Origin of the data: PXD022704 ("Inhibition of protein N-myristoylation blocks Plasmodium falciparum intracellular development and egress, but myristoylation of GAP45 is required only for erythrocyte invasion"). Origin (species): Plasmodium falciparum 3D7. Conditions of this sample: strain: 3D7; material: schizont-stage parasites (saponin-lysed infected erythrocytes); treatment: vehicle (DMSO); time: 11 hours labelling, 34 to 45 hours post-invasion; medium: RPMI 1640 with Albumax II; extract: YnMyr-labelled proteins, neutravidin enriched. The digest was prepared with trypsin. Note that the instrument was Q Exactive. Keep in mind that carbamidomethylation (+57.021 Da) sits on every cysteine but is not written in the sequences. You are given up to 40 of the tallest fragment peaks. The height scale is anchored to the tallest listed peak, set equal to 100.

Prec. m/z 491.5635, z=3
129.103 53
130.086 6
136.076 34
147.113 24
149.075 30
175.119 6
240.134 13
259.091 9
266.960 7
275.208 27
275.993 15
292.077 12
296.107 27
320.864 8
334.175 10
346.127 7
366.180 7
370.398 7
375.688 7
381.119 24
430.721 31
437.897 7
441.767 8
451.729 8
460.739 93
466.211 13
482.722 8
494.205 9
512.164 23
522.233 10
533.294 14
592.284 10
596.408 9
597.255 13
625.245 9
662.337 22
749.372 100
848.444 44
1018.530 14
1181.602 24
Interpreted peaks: 147.11 = y(1)+ +K; 275.21 = y(2)+ +K; 533.29 = y(4)+ +EE; 662.34 = y(5)+ +E; 749.37 = y(6)+ +S; 848.44 = y(7)+ +V; 1018.53 = y(9)+ +GI; 1181.60 = y(10)+ +Y; 292.08 = b(2)+ +MC; 512.16 = b(4)+ +YG; 625.25 = b(5)+ +I; 129.10 = y(1)-H2O+; 130.09 = y(1)-NH3+; 366.18 = y(6)-H2O++; 597.26 = a(5)+; 259.09 = EE internal; 334.18 = YGI internal; 346.13 = SEE internal; 494.21 = CYGI internal; 136.08 = immonium Y
Candidate peptides:
* MCYGIVSEEEKK	high, 99%
Chemical formula: C62H101N15O22S2
Bond coverage: 9 of 11
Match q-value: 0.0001
Protein's organism: Plasmodium falciparum
Measured neutral mass: 1471.669 Da
Order not shown by the fragments: M1-C2